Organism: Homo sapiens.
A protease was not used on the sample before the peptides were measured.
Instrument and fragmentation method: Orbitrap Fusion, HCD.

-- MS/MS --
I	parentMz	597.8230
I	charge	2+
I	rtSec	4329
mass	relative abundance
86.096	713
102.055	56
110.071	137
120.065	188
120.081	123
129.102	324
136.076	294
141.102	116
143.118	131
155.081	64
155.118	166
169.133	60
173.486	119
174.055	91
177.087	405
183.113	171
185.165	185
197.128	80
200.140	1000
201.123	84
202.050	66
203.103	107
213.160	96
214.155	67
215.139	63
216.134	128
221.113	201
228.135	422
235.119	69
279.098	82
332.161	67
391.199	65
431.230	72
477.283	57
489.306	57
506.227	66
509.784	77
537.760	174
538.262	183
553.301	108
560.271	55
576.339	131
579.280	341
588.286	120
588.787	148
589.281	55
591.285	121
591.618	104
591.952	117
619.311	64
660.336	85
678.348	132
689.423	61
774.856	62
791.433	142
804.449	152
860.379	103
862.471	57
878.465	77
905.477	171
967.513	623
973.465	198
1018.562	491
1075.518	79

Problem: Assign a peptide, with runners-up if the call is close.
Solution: NIYDISKAISA - 0.99

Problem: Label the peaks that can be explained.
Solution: 177.09 y_2, 489.31 y_5, 576.34 y_6, 689.42 y_7, 804.45 y_8, 967.51 y_9, 228.14 b_2, 391.20 b_3, 506.23 b_4, 619.31 b_5, 905.48 b_8, 1018.56 b_9, 509.78 b_9^2, 553.30 b_10^2, 200.14 a_2, 183.11 int(IS-18), 201.12 int(IS), 216.13 int(SK), 279.10 int(YD), 86.10 imm(L/I), 136.08 imm(Y)

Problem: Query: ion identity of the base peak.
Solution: m/z: 200.140 | Ion: a_2 | Description: the first 2 residues (NI), charge 1+, minus CO

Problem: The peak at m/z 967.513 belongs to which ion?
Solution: Peak at m/z 967.513, assigned y_9: the last 9 residues (YDISKAISA), charge 1+.

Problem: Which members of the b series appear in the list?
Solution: b2, b3, b4, b5, b8, b9 and b10.